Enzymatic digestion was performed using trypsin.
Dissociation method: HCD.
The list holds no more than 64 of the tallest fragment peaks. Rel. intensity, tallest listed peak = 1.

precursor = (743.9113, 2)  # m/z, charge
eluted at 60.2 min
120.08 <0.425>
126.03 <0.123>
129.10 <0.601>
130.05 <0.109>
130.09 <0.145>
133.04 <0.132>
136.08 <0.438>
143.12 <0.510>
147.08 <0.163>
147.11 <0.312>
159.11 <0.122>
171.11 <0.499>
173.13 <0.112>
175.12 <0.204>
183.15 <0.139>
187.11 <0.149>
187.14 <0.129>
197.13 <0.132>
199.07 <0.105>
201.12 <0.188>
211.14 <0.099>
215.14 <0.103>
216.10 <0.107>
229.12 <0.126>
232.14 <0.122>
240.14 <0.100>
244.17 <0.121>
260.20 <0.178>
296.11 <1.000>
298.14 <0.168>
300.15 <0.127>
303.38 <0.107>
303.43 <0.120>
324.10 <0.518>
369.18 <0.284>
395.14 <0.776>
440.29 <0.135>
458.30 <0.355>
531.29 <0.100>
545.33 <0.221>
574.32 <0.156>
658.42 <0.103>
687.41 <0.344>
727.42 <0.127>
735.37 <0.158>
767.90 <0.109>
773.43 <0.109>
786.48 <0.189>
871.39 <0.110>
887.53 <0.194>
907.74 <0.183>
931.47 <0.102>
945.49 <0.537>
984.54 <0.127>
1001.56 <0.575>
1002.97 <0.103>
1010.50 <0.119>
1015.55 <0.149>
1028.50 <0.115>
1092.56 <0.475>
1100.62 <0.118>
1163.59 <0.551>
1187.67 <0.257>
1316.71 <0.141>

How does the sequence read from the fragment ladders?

Precursor m/z = 743.9113, charge = 2+, neutral mass = 1485.808 Da.

For the y series, read from the C-terminus and start from water plus a proton (19.018):
y1 147.11: +128.09 = K
y2 260.20: +113.09 = L/I
y? 574.32: +314.12 = a gap, perhaps Q + W
y? 687.41: +113.09 = L/I
y? 786.48: +99.07 = V
y? 887.53: +101.05 = T
y? 1001.56: +114.03 = N
y? 1100.62: +99.06 = V
y? 1187.67: +87.05 = S
y? 1316.71: +129.04 = E
Beyond the last y ion, up to the whole peptide (MH+): 170.11 = a gap, perhaps A + V, or G + L/I

The b ladder begins at 1.007 (a proton) and is read from the N-terminus:
b2 171.11: +170.10 = a gap, perhaps A + V, or G + L/I
b3 300.15: +129.04 = E

Reading, N- to C-terminus: <170.10>ESVNTVL<314.12>LK (unresolved stretches are given as masses). Leu and Ile weigh the same, so both are written L.

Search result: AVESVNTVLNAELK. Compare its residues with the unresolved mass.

AV accounts for the 170.10 gap (calc. 170.106).
NAE accounts for the 314.12 gap (calc. 314.123).
Peptide mass: 1485.804 Da (calculated).

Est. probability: 99%
Interpreted peaks:
129.10 y1-H2O
1001.56 y9
143.12 a2
171.11 b2
687.41 y6
147.11 y1
369.18 b4-H2O
1187.67 y11
887.53 y8
786.48 y7
260.20 y2
574.32 y5
130.09 y1-NH3
1316.71 y12
984.54 y9-NH3
300.15 b3
1100.62 y10